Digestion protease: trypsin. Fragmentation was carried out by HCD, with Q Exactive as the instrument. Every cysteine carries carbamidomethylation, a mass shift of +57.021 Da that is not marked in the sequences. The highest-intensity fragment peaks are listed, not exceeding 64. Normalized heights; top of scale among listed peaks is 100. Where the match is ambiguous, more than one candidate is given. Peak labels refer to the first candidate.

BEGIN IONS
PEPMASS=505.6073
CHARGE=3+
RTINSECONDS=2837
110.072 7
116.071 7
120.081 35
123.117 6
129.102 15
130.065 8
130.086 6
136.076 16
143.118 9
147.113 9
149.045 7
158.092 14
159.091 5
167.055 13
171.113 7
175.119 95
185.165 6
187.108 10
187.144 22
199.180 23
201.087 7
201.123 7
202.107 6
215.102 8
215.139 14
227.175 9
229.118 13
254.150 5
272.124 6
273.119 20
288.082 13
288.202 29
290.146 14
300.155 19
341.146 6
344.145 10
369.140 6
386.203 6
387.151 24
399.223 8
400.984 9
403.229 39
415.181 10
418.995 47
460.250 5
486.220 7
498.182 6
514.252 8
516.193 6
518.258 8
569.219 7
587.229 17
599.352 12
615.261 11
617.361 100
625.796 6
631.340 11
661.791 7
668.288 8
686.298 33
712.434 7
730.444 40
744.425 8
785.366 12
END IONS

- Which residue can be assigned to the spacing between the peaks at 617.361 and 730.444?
  The spacing comes out at 113.083. That corresponds to leucine or isoleucine (L/I), residue mass 113.084.

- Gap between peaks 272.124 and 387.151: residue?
  The distance between the peaks is 115.027, which fits the residue mass of aspartate (D), 115.027.

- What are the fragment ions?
  y1	175.12
y2	290.15
y3	403.23
y5	617.36
y6	730.44
b3	272.12
b4	387.15
b5	486.22
b6	615.26
b7	686.30
b8	785.37
y1-NH3	158.09
y2-NH3	273.12
y3-NH3	386.20
y5-H2O	599.35
y6-H2O	712.43
b4-H2O	369.14
b7-H2O	668.29
a2	129.10
int AV-CO	143.12
int AV	171.11
int DV-CO	187.11
int LT-CO	187.14
int IL-CO	199.18
int EA	201.09
int VE-CO	201.12
int DV	215.10
int LT	215.14
int IL	227.18
int VE	229.12
int GDD	288.08
int VEA	300.16
int DVE	344.15
int VEAV	399.22
int DVEA	415.18

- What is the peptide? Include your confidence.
  VGDDVEAVILTLDR, probability 99%

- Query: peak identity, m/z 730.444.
  That peak, m/z 730.444, is y6: the last 6 residues (ILTLDR), charge 1+.

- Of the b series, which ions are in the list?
  b3, b4, b5, b6, b7 and b8.

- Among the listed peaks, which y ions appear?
  y1, y2, y3, y5 and y6.